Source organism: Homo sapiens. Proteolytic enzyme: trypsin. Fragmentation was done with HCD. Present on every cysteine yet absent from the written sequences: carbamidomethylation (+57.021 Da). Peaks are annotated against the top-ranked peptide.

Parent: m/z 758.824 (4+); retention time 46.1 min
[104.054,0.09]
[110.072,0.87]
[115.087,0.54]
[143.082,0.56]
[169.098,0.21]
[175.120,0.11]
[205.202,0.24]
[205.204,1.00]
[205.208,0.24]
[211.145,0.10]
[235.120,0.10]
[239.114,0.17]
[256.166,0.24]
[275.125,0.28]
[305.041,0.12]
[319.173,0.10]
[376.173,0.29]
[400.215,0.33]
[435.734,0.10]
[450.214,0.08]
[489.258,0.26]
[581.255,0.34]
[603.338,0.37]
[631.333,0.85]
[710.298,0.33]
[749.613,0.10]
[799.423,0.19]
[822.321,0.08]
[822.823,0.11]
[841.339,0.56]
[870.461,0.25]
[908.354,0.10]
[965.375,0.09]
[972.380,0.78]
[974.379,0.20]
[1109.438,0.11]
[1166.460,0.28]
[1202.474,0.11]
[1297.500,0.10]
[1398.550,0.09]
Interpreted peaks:
- y1 +R, 175.120
- y3 +GS, 319.173
- y4 +M, 450.214
- y5 +M, 581.255
- y6 +E, 710.298
- y7 +M, 841.339
- y8 +M, 972.380
- y9 +H, 1109.438
- y10 +G, 1166.460
- y11 +M, 1297.500
- y12 +T, 1398.550
- y14^2+ +MN, 822.321
- b2 +AA, 143.082
- b3 +L, 256.166
- b6 +THH, 631.333
- b8 +PA, 799.423
- b8^2+, 400.215
- b9 +A, 870.461
- b9^2+, 435.734
- a2, 115.087
- a6, 603.338
- internal-PA, 169.098
- internal-HP, 235.120
- internal-TH, 239.114
- internal-HH, 275.125
- internal-THH, 376.173
- internal-LTHH, 489.258
- Imm-M, 104.054
- Imm-H, 110.072
- y14^2+ M+1, 822.823
Top hit: AALTHHPAAM[+15.9949]SNGNMNTMGHMMEMMGSR
Match confidence: likely
Close rivals: AALTHHPAAMSNGNM[+15.9949]NTMGHMMEMMGSR (long shot)
Species: Homo sapiens